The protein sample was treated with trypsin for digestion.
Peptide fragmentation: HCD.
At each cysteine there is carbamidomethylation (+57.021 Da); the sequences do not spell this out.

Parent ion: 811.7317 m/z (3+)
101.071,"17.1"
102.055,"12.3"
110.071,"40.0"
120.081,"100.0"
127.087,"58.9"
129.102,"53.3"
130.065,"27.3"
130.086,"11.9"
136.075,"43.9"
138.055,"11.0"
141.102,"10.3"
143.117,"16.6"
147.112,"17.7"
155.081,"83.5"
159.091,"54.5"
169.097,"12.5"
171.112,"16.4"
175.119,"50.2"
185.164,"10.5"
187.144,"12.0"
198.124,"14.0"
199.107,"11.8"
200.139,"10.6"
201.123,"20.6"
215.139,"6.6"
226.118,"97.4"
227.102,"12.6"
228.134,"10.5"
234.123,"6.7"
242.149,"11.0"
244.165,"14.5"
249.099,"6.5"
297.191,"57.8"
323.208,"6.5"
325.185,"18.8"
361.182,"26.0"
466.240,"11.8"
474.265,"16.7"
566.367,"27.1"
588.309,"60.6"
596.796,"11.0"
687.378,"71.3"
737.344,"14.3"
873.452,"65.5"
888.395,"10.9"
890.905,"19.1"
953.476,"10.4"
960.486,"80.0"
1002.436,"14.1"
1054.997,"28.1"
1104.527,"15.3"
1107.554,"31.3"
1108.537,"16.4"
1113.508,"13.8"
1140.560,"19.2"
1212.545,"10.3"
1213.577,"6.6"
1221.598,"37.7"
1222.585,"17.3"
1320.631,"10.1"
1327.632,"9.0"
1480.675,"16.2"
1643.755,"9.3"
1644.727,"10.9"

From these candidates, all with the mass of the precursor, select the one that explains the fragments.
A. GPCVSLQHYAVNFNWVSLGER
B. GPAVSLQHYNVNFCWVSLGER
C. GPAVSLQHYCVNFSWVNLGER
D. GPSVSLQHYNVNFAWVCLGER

The answer is GPAVSLQHYCVNFSWVNLGER, option C. Match counts for b and y ions: 9 for A, 12 for B, 20 for C and 4 for D.

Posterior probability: 0.99
Fragment assignments:
101.071 → imm. Q
102.055 → imm. E
110.071 → imm. H
120.081 → imm. F
127.087 → a2
136.075 → imm. Y
141.102 → int(PA-CO)
143.117 → int(AV-CO)
155.081 → b2
159.091 → imm. W
169.097 → int(PA)
171.112 → int(AV)
175.119 → y1
198.124 → a3
200.139 → int(NL-CO)
201.123 → int(SL)
226.118 → b3
228.134 → int(NL)
242.149 → int(LQ)
297.191 → a4
325.185 → b4
361.182 → y3
466.240 → int(SLQH)
474.265 → y4
588.309 → y5
687.378 → y6
737.344 → b13^2
873.452 → y7
890.905 → y14^2
953.476 → b9
960.486 → y8
1054.997 → y17^2
1104.527 → y18^2
1107.554 → y9
1113.508 → b10
1221.598 → y10
1480.675 → y12
1643.755 → y13